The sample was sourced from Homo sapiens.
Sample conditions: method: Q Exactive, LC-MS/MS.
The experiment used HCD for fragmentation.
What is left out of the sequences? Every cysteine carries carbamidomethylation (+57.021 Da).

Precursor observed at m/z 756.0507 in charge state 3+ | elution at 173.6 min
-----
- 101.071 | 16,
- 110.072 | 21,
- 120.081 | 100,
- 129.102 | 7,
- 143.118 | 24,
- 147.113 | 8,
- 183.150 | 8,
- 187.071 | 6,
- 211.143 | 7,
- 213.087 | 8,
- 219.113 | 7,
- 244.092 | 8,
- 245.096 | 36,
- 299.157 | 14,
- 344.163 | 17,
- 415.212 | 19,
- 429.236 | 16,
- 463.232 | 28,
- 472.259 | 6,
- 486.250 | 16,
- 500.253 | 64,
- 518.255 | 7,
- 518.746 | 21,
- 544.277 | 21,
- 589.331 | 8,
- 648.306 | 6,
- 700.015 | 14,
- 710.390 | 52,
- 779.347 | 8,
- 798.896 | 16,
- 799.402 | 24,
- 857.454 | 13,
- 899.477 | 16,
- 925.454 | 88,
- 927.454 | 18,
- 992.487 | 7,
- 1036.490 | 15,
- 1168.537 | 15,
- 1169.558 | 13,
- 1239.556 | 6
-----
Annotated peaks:
147.113,y1
415.212,y3
486.250,y4
925.454,y8
463.232,y8^2
1168.537,y10
798.896,y14^2
129.102,y1-H2O
1036.490,y9-NH3
518.255,y9-H2O^2
518.746,y9-NH3^2
143.118,a2
183.150,internal-IP-CO
187.071,internal-AD
211.143,internal-IP
213.087,internal-PD
219.113,internal-FA
244.092,internal-DQ
245.096,internal-PM(+15.99)
344.163,internal-PM(+15.99)V
500.253,internal-PM(+15.99)VGV
544.277,internal-PLFAD
648.306,internal-PDNIAH
101.071,immonium Q
110.072,immonium H
120.081,immonium F
799.402,y14^2 M+1
Candidate sequences: {"GIPM(+15.99)VGVPLFADQPDNIAHMK": 0.90}
PTMs: oxidation on M4
Molecular formula: C101H160N26O29S2
Theoretical neutral mass: 2265.1286 Da
Matched intensity: 76%
From protein: UDP-glucuronosyltransferase 2B4 (UGT2B4, P06133)
Organism: Homo sapiens
Precursor neutral mass: 2265.130 Da
Order not fixed by the main ion series: G1-V7, P8-A11, D12-Q13, P14-I17, H19-M20